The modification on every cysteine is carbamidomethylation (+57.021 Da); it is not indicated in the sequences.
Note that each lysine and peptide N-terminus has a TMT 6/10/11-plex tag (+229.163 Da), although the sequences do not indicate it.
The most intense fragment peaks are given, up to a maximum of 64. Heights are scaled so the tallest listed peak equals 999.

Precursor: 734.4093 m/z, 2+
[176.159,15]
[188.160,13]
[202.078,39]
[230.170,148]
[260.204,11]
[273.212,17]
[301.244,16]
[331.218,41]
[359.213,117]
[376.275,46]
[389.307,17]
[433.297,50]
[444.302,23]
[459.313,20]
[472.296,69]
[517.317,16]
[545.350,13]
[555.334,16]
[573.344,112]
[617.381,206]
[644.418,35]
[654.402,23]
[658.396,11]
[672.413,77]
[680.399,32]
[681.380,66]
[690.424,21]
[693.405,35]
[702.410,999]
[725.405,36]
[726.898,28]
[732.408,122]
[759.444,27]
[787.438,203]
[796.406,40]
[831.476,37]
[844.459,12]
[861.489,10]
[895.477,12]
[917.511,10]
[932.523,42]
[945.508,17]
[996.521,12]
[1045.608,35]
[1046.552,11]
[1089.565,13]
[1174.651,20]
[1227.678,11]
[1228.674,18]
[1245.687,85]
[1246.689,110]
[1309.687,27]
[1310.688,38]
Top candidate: ELTVN[+0.9840]GTM[+15.9949]K (prob. 99%)
Calculated monoisotopic mass: 1466.8056 Da
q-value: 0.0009
Fragment annotation: p-64(2+) 702.410 | y4-64 617.381 | b5 787.438 | cleaved tag 230.170 | y5-64 732.408 | b1 359.213 | b3 573.344 | b4 672.413 | b2 472.296 | y4 681.380 | y1 376.275 | y7-64 932.523 | a1 331.218 | y5 796.406 | y6-64 831.476 | p-18(2+) 725.405 | y8-64 1045.608 | a4 644.418 | a5 759.444 | a2 444.302 | b4-18 654.402 | y2-64 459.313 | b7 945.508 | b3-18 555.334 | a3 545.350 | b6 844.459 | y7 996.521 | y6 895.477 | a7 917.511

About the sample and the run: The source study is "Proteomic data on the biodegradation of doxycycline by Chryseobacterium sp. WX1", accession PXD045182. Taxon: Chryseobacterium sp. P567. Recorded for this sample: strain: WX1; material: cells; time: 24 h; medium: doxycycline degradation medium. The enzyme used for digestion was trypsin. Acquisition: HCD on Orbitrap Exploris 480.